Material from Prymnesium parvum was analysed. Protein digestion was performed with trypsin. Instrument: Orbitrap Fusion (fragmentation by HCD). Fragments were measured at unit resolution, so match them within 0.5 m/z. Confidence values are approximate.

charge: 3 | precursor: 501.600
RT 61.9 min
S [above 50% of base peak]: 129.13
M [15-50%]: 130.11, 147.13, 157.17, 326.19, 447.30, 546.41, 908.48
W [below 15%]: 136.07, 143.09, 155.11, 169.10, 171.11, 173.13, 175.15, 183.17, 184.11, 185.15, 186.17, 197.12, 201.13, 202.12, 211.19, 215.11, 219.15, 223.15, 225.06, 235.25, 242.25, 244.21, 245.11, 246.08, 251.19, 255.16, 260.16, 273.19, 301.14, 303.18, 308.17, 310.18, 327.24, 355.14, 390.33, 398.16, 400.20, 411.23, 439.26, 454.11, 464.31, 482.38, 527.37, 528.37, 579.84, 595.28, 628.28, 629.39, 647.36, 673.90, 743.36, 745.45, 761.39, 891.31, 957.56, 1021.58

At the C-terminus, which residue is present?
K, lysine.

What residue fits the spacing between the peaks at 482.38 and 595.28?
Delta = 112.90; match: leucine or isoleucine (L/I) (residue mass 113.08).

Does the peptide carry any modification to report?
No, none to report.

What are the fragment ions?
129.13: a2 or y1-H2O, 147.13: y1, 157.17: b2, 173.13: b4^2, 303.18: y3, 390.33: y4, 447.30: y5, 464.31: b5-H2O, 482.38: b5, 546.41: y6, 579.84: y11^2, 595.28: b6, 629.39: b13^2 or y7-H2O, 647.36: y7, 673.90: y13^2, 761.39: y8, 908.48: y9, 957.56: b9, 1021.58: y10

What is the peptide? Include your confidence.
{"GVTSHIFNTVGSGVK": "strong, 95%"}

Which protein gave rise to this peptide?
Protochlorophyllide reductase (AB1Y20_001813, A0AB34KCA2), residues 178 to 192.